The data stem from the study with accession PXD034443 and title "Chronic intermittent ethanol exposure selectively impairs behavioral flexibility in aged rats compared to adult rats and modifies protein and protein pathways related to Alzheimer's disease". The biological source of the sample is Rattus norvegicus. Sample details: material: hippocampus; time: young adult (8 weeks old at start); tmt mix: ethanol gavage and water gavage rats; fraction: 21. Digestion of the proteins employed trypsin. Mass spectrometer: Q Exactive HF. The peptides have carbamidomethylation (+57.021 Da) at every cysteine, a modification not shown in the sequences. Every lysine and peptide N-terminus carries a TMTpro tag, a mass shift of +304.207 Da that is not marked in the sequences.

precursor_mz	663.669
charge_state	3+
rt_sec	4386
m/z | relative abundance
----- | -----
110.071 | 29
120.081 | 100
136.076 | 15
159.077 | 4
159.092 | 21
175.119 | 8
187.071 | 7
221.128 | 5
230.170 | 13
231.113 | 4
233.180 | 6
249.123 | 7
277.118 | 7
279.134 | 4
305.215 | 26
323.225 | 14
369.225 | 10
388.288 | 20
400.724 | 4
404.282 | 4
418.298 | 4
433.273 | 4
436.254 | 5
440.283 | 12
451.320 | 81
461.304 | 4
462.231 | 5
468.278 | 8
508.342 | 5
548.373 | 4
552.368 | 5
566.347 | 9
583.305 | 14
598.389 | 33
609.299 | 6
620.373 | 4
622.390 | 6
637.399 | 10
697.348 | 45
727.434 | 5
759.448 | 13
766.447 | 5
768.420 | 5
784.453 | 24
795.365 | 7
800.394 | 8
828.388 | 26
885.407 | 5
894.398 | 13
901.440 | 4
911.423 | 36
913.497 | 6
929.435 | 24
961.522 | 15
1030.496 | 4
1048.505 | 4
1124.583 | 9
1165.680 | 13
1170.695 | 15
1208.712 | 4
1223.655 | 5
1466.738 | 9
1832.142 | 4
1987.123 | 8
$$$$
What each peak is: imm. F = 120.081, y1 = 451.320, b3 = 697.348, b5-H2O = 911.423, y2 = 598.389, tag ion = 305.215, b4 = 828.388, b5 = 929.435, y4 = 784.453, imm. Y = 136.076, b2 = 583.305, a1 = 440.283, a4 = 800.394, b1 = 468.278, internal FE = 277.118, internal TF = 249.123, internal EG = 187.071, y5 = 913.497, y3 = 727.434, internal TF-CO = 221.128, y4-H2O = 766.447, internal TF-H2O = 231.113, a5 = 901.440, internal EG-CO = 159.077
Best match: YDNMTFEGEFK
Probability correct: 0.99
Formula: C78[13C]14H135N15[15N]4O27S; Theoretical neutral mass: 1987.9847 Da; Intensity explained: 60%; Bonds covered: 10 of 10; Protein's organism: Rattus norvegicus; Order not shown by the fragments: none